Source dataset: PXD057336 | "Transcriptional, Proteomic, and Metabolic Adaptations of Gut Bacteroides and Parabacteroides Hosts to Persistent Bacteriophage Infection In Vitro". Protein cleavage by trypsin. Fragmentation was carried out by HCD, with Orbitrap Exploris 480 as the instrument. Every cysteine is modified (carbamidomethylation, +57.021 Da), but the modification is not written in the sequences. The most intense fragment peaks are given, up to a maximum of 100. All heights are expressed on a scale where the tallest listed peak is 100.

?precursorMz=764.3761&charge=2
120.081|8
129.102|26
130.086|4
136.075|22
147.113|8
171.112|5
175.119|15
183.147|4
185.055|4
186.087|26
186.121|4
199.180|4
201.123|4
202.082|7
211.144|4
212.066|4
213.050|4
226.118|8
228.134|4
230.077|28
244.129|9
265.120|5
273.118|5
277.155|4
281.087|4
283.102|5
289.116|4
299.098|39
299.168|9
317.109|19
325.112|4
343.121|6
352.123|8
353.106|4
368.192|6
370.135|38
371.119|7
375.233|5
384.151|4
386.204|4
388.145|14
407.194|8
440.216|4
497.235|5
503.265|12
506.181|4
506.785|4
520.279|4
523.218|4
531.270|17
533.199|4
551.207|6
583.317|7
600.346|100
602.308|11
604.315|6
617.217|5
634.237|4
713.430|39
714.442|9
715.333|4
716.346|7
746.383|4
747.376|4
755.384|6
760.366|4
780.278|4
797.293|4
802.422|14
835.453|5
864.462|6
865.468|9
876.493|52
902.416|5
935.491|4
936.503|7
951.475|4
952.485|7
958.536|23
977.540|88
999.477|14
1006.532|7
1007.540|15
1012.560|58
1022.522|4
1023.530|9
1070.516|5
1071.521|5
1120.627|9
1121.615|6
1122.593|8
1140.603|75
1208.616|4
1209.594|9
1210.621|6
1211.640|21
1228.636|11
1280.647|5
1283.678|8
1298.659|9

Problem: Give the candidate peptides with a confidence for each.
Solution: DNSAYTYLPQSIR, 99%

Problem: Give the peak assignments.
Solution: 136.075 Y immonium, 175.119 y1, 183.147 int(LP-CO), 201.123 int(SI), 202.082 a2, 211.144 int(LP), 212.066 b2-H2O, 213.050 b2-NH3, 226.118 int(PQ), 230.077 b2, 265.120 int(YT), 273.118 int(NSA), 277.155 int(YL), 289.116 a3, 299.098 b3-H2O, 317.109 b3, 370.135 b4-H2O, 371.119 b4-NH3, 375.233 y3, 388.145 b4, 523.218 a5, 533.199 b5-H2O, 551.207 b5, 583.317 y5-NH3, 600.346 y5, 713.430 y6, 876.493 y7, 977.540 y8, 1122.593 y9-H2O, 1140.603 y9, 1211.640 y10